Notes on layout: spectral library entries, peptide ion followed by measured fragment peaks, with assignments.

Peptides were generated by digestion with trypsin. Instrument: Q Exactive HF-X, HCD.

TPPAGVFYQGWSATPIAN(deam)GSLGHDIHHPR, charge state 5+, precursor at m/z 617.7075
216.112 11 int GW-CO
244.109 15 int GW
248.069 11
272.172 35 y2
409.231 20 y3
422.240 11 int PPAGV
447.255 41
460.221 17
467.229 17 int GVFY
484.743 11 y8²⁺
523.288 24 b6
541.279 43
546.291 15 y4
569.302 11
613.312 29 y11²⁺
633.336 22
652.345 15 b7-H2O
659.374 13 y5
670.354 59 b7
670.825 44 y12²⁺
671.338 40
690.359 54
697.335 11 y13-H2O²⁺
706.345 83 y13²⁺
762.886 20 y14²⁺
774.399 14 y6
777.388 100
803.394 12
810.923 10
811.414 68 y15²⁺
833.434 19
851.300 23
890.475 25
918.414 18
919.427 20
932.439 21
946.371 13
964.382 19
968.472 14 y8
1018.500 14 b10
Est. probability: 98%

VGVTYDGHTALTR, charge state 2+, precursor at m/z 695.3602
129.103 18 a2
136.076 15 immonium Y
157.097 37 b2
173.129 8 int VT-CO
175.119 27 y1
201.124 23 int VT
211.144 17
237.124 24 int TY-CO
240.135 15 int GVT-H2O
256.166 34 b3
258.145 29 int GVT
265.119 11 int TY
276.167 18 y2
339.203 26 b4-H2O
357.214 26 b4
378.212 10 y7²⁺
380.146 14 int TYD
389.251 14 y3
403.198 13
435.725 18 y8²⁺
460.288 26 y4
508.252 8 y9-H2O²⁺
517.255 37 y9²⁺
558.776 26 y10-H2O²⁺
561.336 40 y5
567.781 99 y10²⁺
608.310 10 b12²⁺
617.315 28 y11²⁺
636.821 17 y12-H2O²⁺
645.826 50 y12²⁺
662.852 8
686.355 27 p-H2O²⁺
698.395 26 y6
718.375 9
755.417 89 y7
870.444 100 y8
1033.507 81 y9
1116.545 7 y10-H2O
1134.555 73 y10
1290.648 8 y12
Est. probability: 99%

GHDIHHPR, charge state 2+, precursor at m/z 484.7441
70.066 8 immonium P
84.081 18
86.097 6 immonium L/I
110.072 19 immonium H
112.088 7 immonium R-NH3
120.082 10
122.072 8
129.103 34
131.082 13
148.060 9
150.066 9
159.077 8
167.093 41 a2
175.119 27 y1
178.061 33
195.088 100 b2
215.140 6
244.166 15
253.094 6 int HD
255.145 6 y2-NH3
272.172 63 y2
292.106 12 b3-H2O
310.115 59 b3
366.178 6 int HDI
387.705 6 y6²⁺
395.209 8
409.232 34 y3
423.200 16 b4
456.233 19 y7²⁺
463.560 13
463.894 7
467.227 38
503.237 6 int HDIH
532.265 11 a5
546.291 46 y4
560.260 12 b5
583.305 6
659.374 36 y5
697.316 9 b6
774.400 55 y6
Est. probability: 99%

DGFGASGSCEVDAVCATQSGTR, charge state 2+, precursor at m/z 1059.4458
175.119 12 y1
261.157 9
290.115 8
320.125 15 b3
333.189 20 y3
346.139 11
377.148 23 b4
402.176 10
403.160 8
420.218 32 y4
430.169 9 b5-H2O
448.183 23 b5
490.196 10
517.205 13 b6-H2O
535.217 12 b6
548.279 35 y5
574.222 9 b7-H2O
649.328 41 y6
661.256 10 b8-H2O
673.839 16
720.365 42 y7
730.383 11
823.373 94 y8
922.443 39 y9
992.375 8 b11-H2O
993.479 53 y10
995.465 12
1108.506 100 y11
1207.576 47 y12
1336.620 27 y13
1438.607 9
1439.628 46 y14
1526.659 31 y15
1582.677 18
1583.679 69 y16
1652.696 8 y17-H2O
1669.704 22
1670.711 73 y17
1741.730 9
1798.769 13 y19
Est. probability: 99%